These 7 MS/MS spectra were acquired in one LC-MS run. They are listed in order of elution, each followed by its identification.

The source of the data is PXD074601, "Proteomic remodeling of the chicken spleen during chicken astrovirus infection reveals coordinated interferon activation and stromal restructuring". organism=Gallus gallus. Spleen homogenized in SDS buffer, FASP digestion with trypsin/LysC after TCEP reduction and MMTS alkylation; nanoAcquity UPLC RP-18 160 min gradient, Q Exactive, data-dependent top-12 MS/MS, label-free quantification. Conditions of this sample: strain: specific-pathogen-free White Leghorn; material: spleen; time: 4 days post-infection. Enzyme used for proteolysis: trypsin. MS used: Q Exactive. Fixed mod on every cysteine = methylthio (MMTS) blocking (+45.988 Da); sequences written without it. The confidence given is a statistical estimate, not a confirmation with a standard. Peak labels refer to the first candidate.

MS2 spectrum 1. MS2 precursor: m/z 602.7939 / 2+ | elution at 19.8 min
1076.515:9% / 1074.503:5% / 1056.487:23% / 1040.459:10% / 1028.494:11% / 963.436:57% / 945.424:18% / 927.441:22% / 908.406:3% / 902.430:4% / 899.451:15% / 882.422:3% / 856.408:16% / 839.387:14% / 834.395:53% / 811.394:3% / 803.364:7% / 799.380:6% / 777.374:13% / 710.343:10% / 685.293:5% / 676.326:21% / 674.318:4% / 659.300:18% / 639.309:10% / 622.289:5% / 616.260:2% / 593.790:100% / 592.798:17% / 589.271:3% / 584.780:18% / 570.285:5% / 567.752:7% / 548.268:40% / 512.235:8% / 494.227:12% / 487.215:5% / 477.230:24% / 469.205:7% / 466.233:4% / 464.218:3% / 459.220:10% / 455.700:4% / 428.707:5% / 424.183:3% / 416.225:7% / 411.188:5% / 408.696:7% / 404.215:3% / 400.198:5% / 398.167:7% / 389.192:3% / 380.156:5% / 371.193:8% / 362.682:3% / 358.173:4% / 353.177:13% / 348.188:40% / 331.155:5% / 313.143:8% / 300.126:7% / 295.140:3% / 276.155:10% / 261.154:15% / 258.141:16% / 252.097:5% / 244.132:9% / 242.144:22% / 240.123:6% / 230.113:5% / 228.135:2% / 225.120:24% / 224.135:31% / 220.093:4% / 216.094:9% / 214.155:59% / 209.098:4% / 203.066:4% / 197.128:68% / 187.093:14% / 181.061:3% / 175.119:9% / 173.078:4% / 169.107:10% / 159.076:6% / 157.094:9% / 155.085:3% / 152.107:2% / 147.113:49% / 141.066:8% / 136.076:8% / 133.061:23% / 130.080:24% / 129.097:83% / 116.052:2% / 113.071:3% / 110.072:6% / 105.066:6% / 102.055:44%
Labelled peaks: 147.11 is y1+ | 261.15 is y2+ | 348.19 is y3+ | 477.23 is y4+ | 548.27 is y5+ | 676.33 is y6+ | 777.37 is y7+ | 389.19 is y7++ | 834.40 is y8+ | 963.44 is y9+ | 1076.52 is y10+ | 371.19 is b3+ | 244.13 is y2-NH3+ | 459.22 is y4-H2O+ | 659.30 is y6-NH3+ | 408.70 is y8-H2O++ | 945.42 is y9-H2O+ | 225.12 is b2-NH3+ | 411.19 is b4-NH3+ | 512.24 is b5-NH3+ | 639.31 is b6-H2O+ | 710.34 is b7-H2O+ | 839.39 is b8-H2O+ | 1040.46 is b10-H2O+ | 214.16 is a2+ | 593.79 is p-H2O++ | 141.07 is internal-GT-H2O | 159.08 is internal-GT | 230.11 is internal-TQ | 358.17 is internal-GTQA | 102.06 is Imm-E
Putative peptide: QLEGTQAESNK (confidence 0.99)

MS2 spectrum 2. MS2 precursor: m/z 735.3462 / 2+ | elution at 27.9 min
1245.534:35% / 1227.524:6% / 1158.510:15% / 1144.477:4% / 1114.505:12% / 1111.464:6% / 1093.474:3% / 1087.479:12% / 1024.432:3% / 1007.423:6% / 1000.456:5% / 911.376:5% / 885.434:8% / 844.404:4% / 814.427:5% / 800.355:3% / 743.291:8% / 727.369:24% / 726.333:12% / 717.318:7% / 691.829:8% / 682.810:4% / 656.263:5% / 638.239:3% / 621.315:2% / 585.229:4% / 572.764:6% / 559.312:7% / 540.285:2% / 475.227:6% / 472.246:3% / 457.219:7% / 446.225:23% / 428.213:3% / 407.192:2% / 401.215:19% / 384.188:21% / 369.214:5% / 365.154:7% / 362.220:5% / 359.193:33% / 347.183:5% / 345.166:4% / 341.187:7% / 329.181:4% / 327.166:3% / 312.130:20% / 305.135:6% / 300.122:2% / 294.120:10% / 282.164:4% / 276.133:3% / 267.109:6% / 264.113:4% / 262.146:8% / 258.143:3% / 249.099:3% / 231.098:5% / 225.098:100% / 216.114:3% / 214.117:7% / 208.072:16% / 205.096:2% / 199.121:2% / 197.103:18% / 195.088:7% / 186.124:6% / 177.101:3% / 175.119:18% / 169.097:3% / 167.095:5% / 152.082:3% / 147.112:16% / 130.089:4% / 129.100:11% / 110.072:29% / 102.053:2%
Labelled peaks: 147.11 is y1+ | 359.19 is y3+ | 446.23 is y4+ | 559.31 is y5+ | 814.43 is y8+ | 691.83 is y14++ | 225.10 is b2+ | 312.13 is b3+ | 585.23 is b6+ | 656.26 is b7+ | 743.29 is b8+ | 911.38 is b10+ | 130.09 is y1-NH3+ | 341.19 is y3-H2O+ | 428.21 is y4-H2O+ | 294.12 is b3-H2O+ | 365.15 is b4-H2O+ | 1093.47 is b12-H2O+ | 197.10 is a2+ | 726.33 is p-H2O++ | 169.10 is internal-PA | 327.17 is internal-ASPA | 369.21 is internal-SPAL | 110.07 is Imm-H
Putative peptide: SHSASDASPALSPDK (confidence 0.99)

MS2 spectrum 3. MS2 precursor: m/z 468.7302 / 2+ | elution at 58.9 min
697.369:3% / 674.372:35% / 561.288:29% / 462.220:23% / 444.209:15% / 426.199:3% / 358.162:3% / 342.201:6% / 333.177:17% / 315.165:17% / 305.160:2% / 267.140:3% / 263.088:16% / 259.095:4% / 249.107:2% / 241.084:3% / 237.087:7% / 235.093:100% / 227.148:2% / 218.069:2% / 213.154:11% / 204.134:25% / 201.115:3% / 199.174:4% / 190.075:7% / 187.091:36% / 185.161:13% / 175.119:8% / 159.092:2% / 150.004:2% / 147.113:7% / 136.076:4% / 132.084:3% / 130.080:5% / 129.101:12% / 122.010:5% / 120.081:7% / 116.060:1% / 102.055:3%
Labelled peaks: 147.11 is y1+ | 204.13 is y2+ | 333.18 is y3+ | 462.22 is y4+ | 561.29 is y5+ | 674.37 is y6+ | 263.09 is b2+ | 129.10 is y1-H2O+ | 315.17 is y3-H2O+ | 444.21 is y4-H2O+ | 358.16 is b3-H2O+ | 122.01 is a1+ | 235.09 is a2+ | 259.10 is internal-EE | 342.20 is internal-IVE | 102.06 is Imm-E
Putative peptide: CIIVEEGK (confidence 0.99)

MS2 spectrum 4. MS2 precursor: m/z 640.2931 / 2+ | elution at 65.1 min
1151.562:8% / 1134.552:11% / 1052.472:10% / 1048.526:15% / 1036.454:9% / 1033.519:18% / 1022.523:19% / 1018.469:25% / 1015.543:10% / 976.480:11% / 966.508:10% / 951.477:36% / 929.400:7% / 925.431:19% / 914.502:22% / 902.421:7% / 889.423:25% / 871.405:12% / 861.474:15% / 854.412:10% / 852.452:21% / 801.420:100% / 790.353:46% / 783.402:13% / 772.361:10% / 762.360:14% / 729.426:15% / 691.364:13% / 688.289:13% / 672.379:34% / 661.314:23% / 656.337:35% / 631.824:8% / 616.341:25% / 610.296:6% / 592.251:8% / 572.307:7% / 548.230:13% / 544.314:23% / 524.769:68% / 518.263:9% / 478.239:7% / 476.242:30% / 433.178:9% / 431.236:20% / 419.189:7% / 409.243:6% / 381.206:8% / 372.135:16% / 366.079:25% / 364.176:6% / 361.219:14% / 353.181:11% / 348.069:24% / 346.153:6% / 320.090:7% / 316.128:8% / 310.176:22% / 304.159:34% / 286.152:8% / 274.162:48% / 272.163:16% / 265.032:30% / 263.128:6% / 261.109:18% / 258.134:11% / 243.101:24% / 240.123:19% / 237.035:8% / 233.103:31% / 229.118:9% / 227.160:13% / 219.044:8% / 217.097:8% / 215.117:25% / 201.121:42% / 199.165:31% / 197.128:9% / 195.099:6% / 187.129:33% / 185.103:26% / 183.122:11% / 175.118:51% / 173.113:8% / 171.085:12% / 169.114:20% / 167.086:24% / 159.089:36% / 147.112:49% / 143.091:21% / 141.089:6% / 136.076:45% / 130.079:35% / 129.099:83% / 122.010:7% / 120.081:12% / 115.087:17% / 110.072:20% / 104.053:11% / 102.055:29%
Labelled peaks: 175.12 is y1+ | 431.24 is y3+ | 544.31 is y4+ | 672.38 is y5+ | 801.42 is y6+ | 914.50 is y7+ | 1015.54 is y8+ | 265.03 is b2+ | 366.08 is b3+ | 286.15 is y2-NH3+ | 783.40 is y6-H2O+ | 348.07 is b3-H2O+ | 122.01 is a1+ | 237.04 is a2+ | 102.06 is Imm-E
Putative peptide: CDTIEQLQQR (confidence 0.99)

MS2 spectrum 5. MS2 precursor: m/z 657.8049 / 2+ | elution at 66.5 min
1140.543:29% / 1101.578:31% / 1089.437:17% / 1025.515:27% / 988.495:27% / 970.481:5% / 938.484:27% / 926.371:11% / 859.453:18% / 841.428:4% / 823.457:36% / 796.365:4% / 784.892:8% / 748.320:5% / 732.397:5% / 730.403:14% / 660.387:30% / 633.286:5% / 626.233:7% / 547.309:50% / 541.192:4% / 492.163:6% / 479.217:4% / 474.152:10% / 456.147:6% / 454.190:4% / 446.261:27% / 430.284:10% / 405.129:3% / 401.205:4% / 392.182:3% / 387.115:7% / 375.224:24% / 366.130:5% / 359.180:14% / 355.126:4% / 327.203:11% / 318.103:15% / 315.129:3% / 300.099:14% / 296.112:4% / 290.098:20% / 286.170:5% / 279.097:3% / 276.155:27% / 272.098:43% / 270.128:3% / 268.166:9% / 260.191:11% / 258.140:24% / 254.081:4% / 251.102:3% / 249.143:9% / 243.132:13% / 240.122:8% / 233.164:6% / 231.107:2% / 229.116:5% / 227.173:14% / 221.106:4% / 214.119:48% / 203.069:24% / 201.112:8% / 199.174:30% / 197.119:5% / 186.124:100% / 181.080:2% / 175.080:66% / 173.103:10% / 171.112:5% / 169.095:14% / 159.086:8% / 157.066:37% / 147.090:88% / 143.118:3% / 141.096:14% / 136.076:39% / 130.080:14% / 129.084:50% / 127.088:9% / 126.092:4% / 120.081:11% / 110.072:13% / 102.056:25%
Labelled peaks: 276.16 is y2+ | 375.22 is y3+ | 446.26 is y4+ | 547.31 is y5+ | 660.39 is y6+ | 823.46 is y7+ | 938.48 is y8+ | 1025.52 is y9+ | 1140.54 is y10+ | 290.10 is b3+ | 366.13 is internal-SDY | 392.18 is internal-DYL | 401.21 is internal-TAVE | 405.13 is internal-SDSD | 479.22 is internal-SDYL | 102.06 is Imm-E | 136.08 is Imm-Y
Putative peptide: SSDSDYLTAVEK (confidence 0.99)

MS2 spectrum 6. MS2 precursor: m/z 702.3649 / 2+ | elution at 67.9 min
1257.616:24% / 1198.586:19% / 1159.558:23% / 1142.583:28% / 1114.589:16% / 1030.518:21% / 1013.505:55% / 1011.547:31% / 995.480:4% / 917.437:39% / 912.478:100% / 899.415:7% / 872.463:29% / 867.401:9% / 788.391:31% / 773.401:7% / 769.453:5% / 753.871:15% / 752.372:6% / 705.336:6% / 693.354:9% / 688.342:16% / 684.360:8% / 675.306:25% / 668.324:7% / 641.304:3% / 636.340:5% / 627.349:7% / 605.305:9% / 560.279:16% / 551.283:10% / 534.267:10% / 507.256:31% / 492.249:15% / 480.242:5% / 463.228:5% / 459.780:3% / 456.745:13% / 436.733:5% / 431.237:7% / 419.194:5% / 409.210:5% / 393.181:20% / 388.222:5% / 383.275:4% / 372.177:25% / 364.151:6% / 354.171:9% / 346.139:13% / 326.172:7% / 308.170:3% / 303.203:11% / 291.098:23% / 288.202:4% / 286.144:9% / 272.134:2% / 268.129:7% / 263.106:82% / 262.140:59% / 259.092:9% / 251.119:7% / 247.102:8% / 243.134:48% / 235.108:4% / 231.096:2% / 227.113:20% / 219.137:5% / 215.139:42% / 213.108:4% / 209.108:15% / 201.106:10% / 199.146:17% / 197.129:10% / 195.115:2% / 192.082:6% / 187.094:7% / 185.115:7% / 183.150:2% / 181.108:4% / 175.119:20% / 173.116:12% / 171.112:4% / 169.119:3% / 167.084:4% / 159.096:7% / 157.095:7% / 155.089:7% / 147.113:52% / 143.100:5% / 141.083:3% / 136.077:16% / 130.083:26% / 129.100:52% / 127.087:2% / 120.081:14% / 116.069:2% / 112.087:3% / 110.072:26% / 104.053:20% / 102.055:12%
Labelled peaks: 147.11 is y1+ | 262.14 is y2+ | 393.18 is y3+ | 492.25 is y4+ | 383.28 is b3+ | 627.35 is b5+ | 684.36 is b6+ | 912.48 is b8+ | 456.75 is b8++ | 1011.55 is b9+ | 1142.58 is b10+ | 1257.62 is b11+ | 1114.59 is a10+ | 693.35 is p-H2O++ | 102.06 is Imm-E | 104.05 is Imm-M | 112.09 is Imm-R-NH3
Putative peptide: LIRDEGLDVMDK (confidence 0.99)
Another precursor seems to contribute: LEELELDEQQR/2 at m/z 701.35, with 175.12 is y1+ | 243.13 is b2+ | 372.18 is b3+ | 431.24 is y3+ | 560.28 is y4+ | 675.31 is y5+ | 788.39 is y6+ | 917.44 is y7+ | 1030.52 is y8+ | 1159.56 is y9+

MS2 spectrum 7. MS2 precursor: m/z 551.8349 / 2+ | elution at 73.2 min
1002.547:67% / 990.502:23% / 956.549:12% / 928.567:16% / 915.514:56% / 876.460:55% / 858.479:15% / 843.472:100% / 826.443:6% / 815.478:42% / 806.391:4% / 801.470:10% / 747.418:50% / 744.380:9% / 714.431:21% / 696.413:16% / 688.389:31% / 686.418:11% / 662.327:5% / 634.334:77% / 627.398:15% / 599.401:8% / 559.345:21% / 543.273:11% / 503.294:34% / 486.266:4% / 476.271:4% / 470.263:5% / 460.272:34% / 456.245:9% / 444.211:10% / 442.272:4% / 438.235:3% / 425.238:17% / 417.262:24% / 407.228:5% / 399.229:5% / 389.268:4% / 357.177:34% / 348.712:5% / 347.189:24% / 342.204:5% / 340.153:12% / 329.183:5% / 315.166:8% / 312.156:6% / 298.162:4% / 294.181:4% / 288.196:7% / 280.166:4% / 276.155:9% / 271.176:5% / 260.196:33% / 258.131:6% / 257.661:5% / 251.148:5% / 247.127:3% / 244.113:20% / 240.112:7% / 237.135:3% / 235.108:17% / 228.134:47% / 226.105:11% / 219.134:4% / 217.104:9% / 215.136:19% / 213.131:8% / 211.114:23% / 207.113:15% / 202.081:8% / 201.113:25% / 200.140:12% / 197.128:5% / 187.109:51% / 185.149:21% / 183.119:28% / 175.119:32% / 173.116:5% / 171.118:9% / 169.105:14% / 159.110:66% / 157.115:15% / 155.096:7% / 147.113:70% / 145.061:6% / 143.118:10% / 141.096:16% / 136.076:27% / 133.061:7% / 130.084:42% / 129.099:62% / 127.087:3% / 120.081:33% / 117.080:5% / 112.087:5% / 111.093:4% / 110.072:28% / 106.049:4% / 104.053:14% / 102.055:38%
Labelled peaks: 147.11 is y1+ | 260.20 is y2+ | 476.27 is y4+ | 417.26 is b3+ | 257.66 is b4++ | 627.40 is b5+ | 714.43 is b6+ | 843.47 is b7+ | 956.55 is b8+ | 130.08 is y1-NH3+ | 696.41 is b6-H2O+ | 348.71 is b6-H2O++ | 826.44 is b7-NH3+ | 470.26 is b8-NH3++ | 389.27 is a3+ | 599.40 is a5+ | 815.48 is a7+ | 928.57 is a8+ | 102.06 is Imm-E | 112.09 is Imm-R-NH3 | 120.08 is Imm-F
Putative peptide: RFIPLSEIK (confidence 0.98)
Another precursor seems to contribute: LNELMSQIR/2 at m/z 552.30, with 175.12 is y1+ | 228.13 is b2+ | 357.18 is b3+ | 503.29 is y4+ | 634.33 is y5+ | 747.42 is y6+ | 876.46 is y7+ | 990.50 is y8+